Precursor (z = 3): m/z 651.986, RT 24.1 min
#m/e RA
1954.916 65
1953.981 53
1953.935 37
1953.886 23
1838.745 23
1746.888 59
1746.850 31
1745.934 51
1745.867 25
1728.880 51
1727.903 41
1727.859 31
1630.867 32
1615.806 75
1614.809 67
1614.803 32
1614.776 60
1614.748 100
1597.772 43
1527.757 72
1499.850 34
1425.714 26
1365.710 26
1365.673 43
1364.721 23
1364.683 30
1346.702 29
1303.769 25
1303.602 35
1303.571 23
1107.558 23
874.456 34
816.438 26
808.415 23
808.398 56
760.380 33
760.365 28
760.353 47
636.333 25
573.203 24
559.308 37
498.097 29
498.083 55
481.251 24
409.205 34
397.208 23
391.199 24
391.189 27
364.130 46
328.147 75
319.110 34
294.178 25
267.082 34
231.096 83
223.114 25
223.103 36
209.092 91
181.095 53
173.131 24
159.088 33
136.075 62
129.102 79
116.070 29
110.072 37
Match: EPLSYTRFSLARQVDGD (prob. 90%)
Mods: none; Molecular formula: C85H132N24O29; Bond coverage: 5 of 16; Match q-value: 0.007; Neutral mass: 1952.936 Da; Order taken from the database: E1-P2, T6-L10, A11-D17
Ions assigned: 136.075 imm. Y, 209.092 b2-H2O+, 409.205 b4-H2O+, 760.353 y7+, 1364.683 y12+, 1365.673 y12+ iso1, 1527.757 y13+, 1614.776 y14+, 1615.806 y14+ iso1, 1630.867 b14-H2O+, 1727.859 y15+, 1728.880 y15+ iso1, 1953.935 precursor+, 1954.916 precursor+ iso1

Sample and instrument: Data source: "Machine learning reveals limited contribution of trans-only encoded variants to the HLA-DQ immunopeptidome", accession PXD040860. In terms of species, the sample is from Homo sapiens. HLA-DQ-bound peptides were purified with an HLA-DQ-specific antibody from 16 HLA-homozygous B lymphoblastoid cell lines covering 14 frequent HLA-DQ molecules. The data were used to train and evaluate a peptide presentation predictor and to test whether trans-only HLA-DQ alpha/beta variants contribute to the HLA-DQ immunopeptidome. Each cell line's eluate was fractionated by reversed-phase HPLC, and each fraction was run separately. Sample preparation did not include digestion with a protease. Instrument used: TripleTOF 5600.